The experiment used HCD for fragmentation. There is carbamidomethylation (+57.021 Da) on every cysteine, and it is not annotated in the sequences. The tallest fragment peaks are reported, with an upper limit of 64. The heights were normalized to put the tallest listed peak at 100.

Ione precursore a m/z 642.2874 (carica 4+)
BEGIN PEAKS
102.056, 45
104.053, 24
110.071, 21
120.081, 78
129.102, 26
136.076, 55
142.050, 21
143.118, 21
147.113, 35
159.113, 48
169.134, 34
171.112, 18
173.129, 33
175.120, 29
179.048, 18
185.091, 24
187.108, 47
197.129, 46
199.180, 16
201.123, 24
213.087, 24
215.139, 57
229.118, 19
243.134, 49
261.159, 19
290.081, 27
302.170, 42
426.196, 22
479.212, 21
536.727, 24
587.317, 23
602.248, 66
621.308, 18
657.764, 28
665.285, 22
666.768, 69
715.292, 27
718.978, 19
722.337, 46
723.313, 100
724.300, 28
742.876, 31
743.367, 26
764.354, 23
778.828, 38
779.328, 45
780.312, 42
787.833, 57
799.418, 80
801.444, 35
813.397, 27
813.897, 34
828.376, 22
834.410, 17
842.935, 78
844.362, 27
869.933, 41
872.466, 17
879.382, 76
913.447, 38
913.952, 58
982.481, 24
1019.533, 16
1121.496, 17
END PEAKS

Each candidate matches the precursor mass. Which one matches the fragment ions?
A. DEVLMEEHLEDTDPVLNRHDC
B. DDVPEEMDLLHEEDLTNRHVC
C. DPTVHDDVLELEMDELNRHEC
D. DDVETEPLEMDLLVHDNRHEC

Result: C, DPTVHDDVLELEMDELNRHEC.

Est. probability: 99%
Matched peaks:
179.048: y1
715.292: y5
828.376: y6
479.212: y7++
536.727: y8++
602.248: y9++
666.768: y10++
723.313: y11++
787.833: y12++
844.362: y13++
213.087: b2
665.285: b6
780.312: b7
879.382: b8
1121.496: b10
290.081: y2-H2O
657.764: y10-H2O++
778.828: y12-H2O++
779.328: y12-NH3++
185.091: a2
102.056: imm. E
104.053: imm. M
110.071: imm. H